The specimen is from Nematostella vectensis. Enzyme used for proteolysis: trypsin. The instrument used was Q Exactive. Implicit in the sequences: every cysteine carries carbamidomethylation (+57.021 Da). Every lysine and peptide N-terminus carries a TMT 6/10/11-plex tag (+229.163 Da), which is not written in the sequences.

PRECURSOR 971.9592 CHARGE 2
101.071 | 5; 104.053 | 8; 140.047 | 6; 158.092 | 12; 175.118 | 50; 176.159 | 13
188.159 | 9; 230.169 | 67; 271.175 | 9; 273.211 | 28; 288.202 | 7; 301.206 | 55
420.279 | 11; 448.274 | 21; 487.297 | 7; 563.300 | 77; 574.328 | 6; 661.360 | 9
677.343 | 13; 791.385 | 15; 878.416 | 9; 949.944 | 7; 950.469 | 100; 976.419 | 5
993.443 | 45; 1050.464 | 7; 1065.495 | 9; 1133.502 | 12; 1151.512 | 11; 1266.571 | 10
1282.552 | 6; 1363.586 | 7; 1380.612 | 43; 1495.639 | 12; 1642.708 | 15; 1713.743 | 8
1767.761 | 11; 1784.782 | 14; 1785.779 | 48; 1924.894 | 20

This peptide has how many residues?
Peptide length = 16 residues.

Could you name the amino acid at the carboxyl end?
Arginine (R).

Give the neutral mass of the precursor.
It comes to 1941.904 Da, via (m/z − 1.00728) × 2.

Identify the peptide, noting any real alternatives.
AFDNNSDGTMSSAQLR
Certainty: 99%

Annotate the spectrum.
y1 at 175.118, y2 at 288.202, y4 at 487.297, y5 at 574.328, y6 at 661.360, y9 at 950.469, y10 at 1065.495, y12 at 1266.571, y13 at 1380.612, y14 at 1495.639, y15 at 1642.708, b1 at 301.206, b2 at 448.274, b3 at 563.300, b4 at 677.343, b5 at 791.385, b6 at 878.416, b7 at 993.443, b8 at 1050.464, b9 at 1151.512, b10 at 1282.552, y1-17 at 158.092, y2-17 at 271.175, y13-17 at 1363.586, b7-17 at 976.419, b9-18 at 1133.502, a1 at 273.211, a2 at 420.279, imm. Q at 101.071, imm. M at 104.053, whole tag at 230.169

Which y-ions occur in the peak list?
y1, y2, y4, y5, y6, y9, y10, y12, y13, y14 and y15.

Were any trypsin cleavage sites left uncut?
Missed cleavages: none.